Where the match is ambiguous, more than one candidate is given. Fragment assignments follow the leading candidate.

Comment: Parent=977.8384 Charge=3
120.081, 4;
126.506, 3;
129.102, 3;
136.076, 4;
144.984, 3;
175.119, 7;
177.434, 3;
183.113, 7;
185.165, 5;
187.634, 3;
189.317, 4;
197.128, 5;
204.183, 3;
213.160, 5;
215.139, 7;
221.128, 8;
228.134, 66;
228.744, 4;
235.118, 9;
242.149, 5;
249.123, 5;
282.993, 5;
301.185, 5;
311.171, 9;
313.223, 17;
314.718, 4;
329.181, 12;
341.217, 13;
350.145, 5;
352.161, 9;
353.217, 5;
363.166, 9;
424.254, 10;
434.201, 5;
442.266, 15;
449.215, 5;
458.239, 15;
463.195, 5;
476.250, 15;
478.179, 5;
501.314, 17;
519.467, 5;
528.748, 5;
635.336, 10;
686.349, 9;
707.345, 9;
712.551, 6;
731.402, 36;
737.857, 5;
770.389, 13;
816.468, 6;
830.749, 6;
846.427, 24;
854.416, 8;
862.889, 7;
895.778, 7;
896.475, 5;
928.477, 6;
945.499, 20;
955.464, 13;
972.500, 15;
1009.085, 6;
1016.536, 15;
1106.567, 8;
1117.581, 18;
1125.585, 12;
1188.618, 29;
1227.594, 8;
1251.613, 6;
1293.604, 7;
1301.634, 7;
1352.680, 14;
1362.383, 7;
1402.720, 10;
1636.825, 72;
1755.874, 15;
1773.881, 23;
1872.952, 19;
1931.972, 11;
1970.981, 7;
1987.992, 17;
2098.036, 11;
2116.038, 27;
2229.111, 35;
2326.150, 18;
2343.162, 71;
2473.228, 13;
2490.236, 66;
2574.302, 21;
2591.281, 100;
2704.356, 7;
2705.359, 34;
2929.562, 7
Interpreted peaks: 2591.281 y24, 1636.825 y16, 2343.162 y22, 2490.236 y23, 228.134 b3, 731.402 y7, 2229.111 y21, 1188.618 y12, 2116.038 y20, 846.427 y8, 1773.881 y17, 945.499 y9, 1872.952 y18, 2326.150 y22-NH3, 1117.581 y11, 501.314 y5, 313.223 a4, 1987.992 y19, 1755.874 y17-H2O, 1016.536 y10, 476.250 internal ITFN, 442.266 b5, 1352.680 y25 2+, 770.389 y15 2+, 2473.228 y23-NH3, 341.217 b4, 2098.036 y20-H2O, 424.254 b5-H2O, 1402.720 y14, 635.336 y13-H2O 2+, 235.118 internal HP, 686.349 b7-NH3, 352.161 internal DVH, 363.166 internal TFN, 221.128 internal TF-CO, 175.119 y1, 215.139 internal IT, 2704.356 y25, 816.468 b8, 928.477 y9-NH3, 449.215 internal DVHP, 213.160 internal VI, 350.145 internal PHD, 185.165 internal VI-CO, 249.123 internal TF, 242.149 internal LQ, 197.128 internal IT-H2O, 120.081 Imm-F
Best candidate: AGVITFNLQDVHPHDVATAVDTEGVAVR, probability 99%
Elemental formula: C128H203N37O42 | Calculated monoisotopic mass: 2930.4886 Da | Precursor error: +1.6 ppm | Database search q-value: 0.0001 | Taxon: Staphylococcus aureus | Precursor neutral mass: 2930.493 Da

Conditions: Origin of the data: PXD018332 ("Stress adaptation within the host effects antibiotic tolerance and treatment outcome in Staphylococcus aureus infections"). Derived from Staphylococcus aureus. Peptides were generated by digestion with trypsin. Tandem mass spectra were obtained on Q Exactive.